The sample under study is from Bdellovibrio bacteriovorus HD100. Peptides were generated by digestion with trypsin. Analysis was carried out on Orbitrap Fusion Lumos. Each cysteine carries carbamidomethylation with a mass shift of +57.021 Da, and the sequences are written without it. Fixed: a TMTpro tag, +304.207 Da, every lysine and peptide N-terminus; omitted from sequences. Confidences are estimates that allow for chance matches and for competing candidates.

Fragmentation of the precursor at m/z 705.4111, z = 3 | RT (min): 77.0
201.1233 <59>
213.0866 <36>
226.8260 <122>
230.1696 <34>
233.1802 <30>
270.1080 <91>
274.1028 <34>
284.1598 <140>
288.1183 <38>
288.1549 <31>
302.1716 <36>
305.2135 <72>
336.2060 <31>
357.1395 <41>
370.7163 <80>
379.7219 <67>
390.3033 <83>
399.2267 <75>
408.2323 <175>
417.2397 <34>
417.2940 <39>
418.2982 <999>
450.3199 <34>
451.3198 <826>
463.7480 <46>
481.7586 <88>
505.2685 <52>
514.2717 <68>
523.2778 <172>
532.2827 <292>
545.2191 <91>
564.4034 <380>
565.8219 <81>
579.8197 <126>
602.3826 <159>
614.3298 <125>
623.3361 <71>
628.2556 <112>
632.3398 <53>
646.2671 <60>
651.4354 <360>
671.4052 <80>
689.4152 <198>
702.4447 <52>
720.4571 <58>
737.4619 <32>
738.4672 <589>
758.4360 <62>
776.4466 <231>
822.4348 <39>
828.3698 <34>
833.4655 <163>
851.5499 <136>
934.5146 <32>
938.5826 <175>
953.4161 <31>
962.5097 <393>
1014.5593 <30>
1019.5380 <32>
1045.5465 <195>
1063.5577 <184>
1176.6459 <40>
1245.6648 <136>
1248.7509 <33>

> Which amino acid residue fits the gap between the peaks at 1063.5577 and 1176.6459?
For a gap of 113.0882, the match is leucine or isoleucine (L/I), with residue mass 113.0841.

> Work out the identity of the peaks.
451.3198 → y_1 +K
564.4034 → y_2 +L
651.4354 → y_3 +S
738.4672 → y_4 +S
851.5499 → y_5 +L
938.5826 → y_6 +S
418.2982 → b_1 +I
602.3826 → b_3 +PS
689.4152 → b_4 +S
776.4466 → b_5 +S
833.4655 → b_6 +G
962.5097 → b_7 +E
1063.5577 → b_8 +T
1176.6459 → b_9 +L
720.4571 → y_4-H2O
671.4052 → b_4-H2O
758.4360 → b_5-H2O
1045.5465 → b_8-H2O
1245.6648 → b_10-H2O
390.3033 → a_1
934.5146 → a_7
201.1233 → LS internal
270.1080 → GET-H2O internal
274.1028 → SGE internal
284.1598 → TLS-H2O internal
288.1183 → GET internal
288.1549 → SLS internal
302.1716 → TLS internal
545.2191 → PSSSGE internal
305.2135 → intact tag

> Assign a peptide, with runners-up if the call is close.
IPSSSGETLSLSSLK
Confidence in the match: near certain

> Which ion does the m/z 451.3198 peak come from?
m/z 451.3198 is assigned as y_1, that is, the last residue (K), charge 1+.

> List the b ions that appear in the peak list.
b1, b3, b4, b5, b6, b7, b8 and b9.